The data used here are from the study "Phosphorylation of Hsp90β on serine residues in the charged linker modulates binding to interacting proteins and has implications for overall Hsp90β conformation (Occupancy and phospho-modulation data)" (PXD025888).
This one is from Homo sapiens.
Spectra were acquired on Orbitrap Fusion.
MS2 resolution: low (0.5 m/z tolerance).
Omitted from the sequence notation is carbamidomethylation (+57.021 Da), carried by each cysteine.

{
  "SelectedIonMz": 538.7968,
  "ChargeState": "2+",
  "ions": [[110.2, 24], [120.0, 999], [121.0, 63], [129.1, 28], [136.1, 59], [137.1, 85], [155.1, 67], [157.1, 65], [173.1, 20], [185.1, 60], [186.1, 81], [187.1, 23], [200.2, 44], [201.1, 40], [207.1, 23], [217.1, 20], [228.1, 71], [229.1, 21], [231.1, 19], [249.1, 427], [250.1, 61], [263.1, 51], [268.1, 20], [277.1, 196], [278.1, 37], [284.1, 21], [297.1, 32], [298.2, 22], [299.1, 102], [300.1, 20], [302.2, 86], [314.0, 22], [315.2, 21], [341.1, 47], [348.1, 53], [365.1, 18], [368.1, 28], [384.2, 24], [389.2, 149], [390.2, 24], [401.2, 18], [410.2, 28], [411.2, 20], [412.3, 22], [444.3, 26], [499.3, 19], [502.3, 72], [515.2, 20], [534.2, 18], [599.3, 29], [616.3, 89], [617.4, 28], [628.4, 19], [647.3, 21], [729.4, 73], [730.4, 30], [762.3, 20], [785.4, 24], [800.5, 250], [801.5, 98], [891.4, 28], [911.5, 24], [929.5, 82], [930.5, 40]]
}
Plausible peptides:
- FEALNLSFK[Label:13C(6)15N(2)]: 0.99
Modified residues: a heavy SILAC label on K9; Precursor mass error: -0.3 ppm; Matched intensity: 44%; Measured neutral mass: 1075.579 Da; Residues whose order the peaks leave open: none
What each peak is:
m/z 137.1: y1-H2O
m/z 155.1: y1
m/z 249.1: a2
m/z 277.1: b2
m/z 284.1: y2-H2O
m/z 302.2: y2
m/z 348.1: b3
m/z 389.2: y3
m/z 390.2: y3 isotope
m/z 502.3: y4
m/z 599.3: y5-NH3
m/z 616.3: y5
m/z 617.4: y5 isotope
m/z 729.4: y6
m/z 730.4: y6 isotope
m/z 800.5: y7
m/z 801.5: y7 isotope
m/z 911.5: y8-H2O
m/z 929.5: y8
m/z 930.5: y8 isotope